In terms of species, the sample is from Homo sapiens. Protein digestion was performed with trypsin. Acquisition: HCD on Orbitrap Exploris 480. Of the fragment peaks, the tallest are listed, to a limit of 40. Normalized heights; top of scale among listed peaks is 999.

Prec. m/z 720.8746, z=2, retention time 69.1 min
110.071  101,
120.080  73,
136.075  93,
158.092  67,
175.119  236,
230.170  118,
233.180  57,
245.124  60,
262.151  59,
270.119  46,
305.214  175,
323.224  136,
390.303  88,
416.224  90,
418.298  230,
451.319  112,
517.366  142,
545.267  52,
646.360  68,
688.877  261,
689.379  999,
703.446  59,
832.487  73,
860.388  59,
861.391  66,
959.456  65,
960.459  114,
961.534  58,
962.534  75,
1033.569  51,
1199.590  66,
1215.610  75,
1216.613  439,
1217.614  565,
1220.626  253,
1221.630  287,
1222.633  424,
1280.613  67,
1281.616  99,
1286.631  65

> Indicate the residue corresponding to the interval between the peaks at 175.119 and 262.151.
With a residue mass of 87.032, serine (S) matches the gap of 87.032.

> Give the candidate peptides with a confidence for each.
[+304.2071]-LVWEEAM[+15.9949]SR [99%]

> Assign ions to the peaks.
mz,ion
158.09,y1-17
175.12,y1
245.12,y2-17
262.15,y2
305.21,tag ion
390.30,a1
416.22,y4-64
418.30,b1
517.37,b2
545.27,y5-64
688.88,prec-64^2+
703.45,b3
832.49,b4
860.39,y7-64
959.46,y8-64
961.53,b5

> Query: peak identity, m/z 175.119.
The identity of the m/z 175.119 peak is y1: the last residue (R), charge 1+.

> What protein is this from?
Extracellular matrix protein 1 (ECM1, Q16610), residues 235 to 243.

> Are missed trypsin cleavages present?
The peptide contains none.

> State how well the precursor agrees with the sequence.
The m/z calculates to 720.8774, so the error is -3.9 ppm.